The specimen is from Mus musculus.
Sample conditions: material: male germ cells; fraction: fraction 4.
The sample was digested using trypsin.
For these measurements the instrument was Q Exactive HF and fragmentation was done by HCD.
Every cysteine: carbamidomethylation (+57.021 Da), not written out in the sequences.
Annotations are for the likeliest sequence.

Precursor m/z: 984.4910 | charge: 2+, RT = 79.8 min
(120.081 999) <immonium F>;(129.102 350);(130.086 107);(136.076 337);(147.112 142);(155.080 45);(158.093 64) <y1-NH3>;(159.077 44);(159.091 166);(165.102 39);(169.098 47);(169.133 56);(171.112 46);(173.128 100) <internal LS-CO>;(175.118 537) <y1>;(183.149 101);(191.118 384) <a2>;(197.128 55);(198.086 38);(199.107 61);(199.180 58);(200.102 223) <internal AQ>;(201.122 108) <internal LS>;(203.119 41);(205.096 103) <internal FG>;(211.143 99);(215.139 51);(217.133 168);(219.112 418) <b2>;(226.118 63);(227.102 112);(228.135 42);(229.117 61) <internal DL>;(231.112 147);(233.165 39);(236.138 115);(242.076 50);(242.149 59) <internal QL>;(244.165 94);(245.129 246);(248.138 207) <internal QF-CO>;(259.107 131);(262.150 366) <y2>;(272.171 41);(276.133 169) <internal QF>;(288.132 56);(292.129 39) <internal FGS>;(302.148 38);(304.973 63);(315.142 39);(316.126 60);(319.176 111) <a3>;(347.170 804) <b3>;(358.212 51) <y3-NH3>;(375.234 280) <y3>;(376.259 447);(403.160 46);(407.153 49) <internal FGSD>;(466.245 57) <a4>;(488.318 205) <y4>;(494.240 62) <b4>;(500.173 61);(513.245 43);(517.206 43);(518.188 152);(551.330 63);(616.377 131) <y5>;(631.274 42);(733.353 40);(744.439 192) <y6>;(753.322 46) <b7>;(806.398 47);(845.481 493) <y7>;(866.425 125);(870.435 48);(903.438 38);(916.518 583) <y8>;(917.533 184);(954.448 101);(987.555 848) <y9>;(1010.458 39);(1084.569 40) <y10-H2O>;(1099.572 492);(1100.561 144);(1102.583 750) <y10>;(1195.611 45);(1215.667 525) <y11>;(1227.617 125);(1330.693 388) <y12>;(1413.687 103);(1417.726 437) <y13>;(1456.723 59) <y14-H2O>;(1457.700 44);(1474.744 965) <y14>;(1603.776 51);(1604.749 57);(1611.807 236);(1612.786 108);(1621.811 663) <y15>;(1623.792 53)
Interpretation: FAQFGSDLDAATQQLLSR
Certainty: 99%
Mods: none
Elemental formula: C86H134N24O29
Matched intensity: 65%
Backbone bonds with an ion: 16 of 17
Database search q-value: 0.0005
From protein: ATP synthase F(1) complex subunit alpha, mitochondrial (Atp5f1a, Q03265)
Species: Mus musculus
Peptide ends: one end was not made by the enzyme
Residues the ladder does not order: F1-A2